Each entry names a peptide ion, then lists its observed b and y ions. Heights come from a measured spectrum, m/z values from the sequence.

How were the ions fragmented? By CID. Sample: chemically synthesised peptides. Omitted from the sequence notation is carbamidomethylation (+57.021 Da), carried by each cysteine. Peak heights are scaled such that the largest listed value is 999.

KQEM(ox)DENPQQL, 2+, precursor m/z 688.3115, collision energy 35
622.764;999 b10++|891.351;659 b7|485.272;400 y4|
1116.463;320 b9|777.308;170 b6|558.735;140 b9++|
599.315;110 y5|260.160;70 y2|648.266;50 b5|
988.404;50 b8|533.239;40 b4|843.384;30 y7|
494.706;20 b8++|990.420;20 y8|1119.462;20 y9|
388.219;10 y3|728.357;10 y6

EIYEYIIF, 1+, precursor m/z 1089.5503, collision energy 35
924.471;999 b7|811.387;869 b6|698.303;240 b5|
406.197;30 b3|535.240;30 b4|555.318;30 y4|
847.424;20 y6

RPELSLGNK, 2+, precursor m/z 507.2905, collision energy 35
753.425;999 b7|696.404;983 b6|867.468;983 b8|
254.161;322 b2|583.320;322 b5|857.473;322 y8|
318.177;306 y3|496.288;290 b4|631.377;290 y6|
383.204;274 b3|760.420;177 y7|261.156;129 y2|
431.261;129 y4|518.293;97 y5|147.113;48 y1|
380.714;32 y7++|434.238;32 b8++|429.240;16 y8++